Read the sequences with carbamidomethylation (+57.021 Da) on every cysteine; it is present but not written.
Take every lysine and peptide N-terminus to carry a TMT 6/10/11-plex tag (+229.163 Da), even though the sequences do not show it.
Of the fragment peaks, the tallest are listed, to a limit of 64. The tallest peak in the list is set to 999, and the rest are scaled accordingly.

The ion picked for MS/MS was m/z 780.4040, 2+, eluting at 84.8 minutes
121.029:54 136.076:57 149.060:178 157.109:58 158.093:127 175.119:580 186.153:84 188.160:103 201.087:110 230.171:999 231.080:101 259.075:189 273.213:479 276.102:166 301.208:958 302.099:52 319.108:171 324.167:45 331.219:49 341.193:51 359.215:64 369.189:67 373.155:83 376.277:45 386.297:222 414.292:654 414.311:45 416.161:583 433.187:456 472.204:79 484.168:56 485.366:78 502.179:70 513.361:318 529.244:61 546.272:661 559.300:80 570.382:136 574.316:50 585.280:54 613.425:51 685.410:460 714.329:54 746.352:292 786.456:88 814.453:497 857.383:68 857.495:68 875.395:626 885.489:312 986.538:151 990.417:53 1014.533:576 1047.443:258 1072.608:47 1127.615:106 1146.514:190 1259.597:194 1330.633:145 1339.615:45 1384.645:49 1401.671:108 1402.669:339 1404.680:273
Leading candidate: unidentified
Neutral mass: 1558.793 Da

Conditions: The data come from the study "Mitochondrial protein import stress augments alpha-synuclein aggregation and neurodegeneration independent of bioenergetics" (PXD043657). This one is from Mus musculus. Sample details: material: spinal cord, Triton X-100 insoluble fraction; extract: 0.5% Triton X-100 insoluble fraction. Peptides were generated by digestion with trypsin. For these measurements the instrument was Orbitrap Fusion Lumos.